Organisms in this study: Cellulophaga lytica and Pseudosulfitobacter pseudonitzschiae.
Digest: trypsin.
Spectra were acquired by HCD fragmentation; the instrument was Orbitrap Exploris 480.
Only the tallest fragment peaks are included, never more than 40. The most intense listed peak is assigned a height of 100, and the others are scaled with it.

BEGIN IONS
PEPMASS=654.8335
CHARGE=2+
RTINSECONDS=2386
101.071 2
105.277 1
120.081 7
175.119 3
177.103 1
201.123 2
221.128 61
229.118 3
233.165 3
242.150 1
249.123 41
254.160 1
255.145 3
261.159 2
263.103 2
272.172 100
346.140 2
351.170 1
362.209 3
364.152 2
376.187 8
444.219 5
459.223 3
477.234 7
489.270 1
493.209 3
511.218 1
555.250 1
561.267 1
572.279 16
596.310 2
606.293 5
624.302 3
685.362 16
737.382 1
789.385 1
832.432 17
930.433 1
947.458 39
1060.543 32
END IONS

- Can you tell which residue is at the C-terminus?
  Arginine, written R.

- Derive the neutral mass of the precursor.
  1307.652 Da, from (m/z − 1.00728) × 2.

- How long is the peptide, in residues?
  11 amino acid residues.

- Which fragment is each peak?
  175.119 = y1 +R | 272.172 = y2 +P | 444.219 = y4 +GD | 572.279 = y5 +Q | 685.362 = y6 +L | 832.432 = y7 +F | 947.458 = y8 +D | 1060.543 = y9 +I | 249.123 = b2 +TF | 362.209 = b3 +I | 477.234 = b4 +D | 624.302 = b5 +F | 737.382 = b6 +L | 254.160 = y2-H2O | 255.145 = y2-NH3 | 555.250 = y5-NH3 | 930.433 = y8-NH3 | 459.223 = b4-H2O | 606.293 = b5-H2O | 221.128 = a2 | 596.310 = a5 | 201.123 = internal ID-CO | 229.118 = internal ID | 233.165 = internal FI-CO | 242.150 = internal LQ | 261.159 = internal FI | 263.103 = internal DF | 376.187 = internal FID | 489.270 = internal IDFL | 101.071 = Q immonium | 120.081 = F immonium

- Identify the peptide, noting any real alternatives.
  #1 TFIDFLQGDPR, 99%

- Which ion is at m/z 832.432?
  Ion: y7. m/z: 832.432. Corresponds to the last 7 residues (FLQGDPR), charge 1+.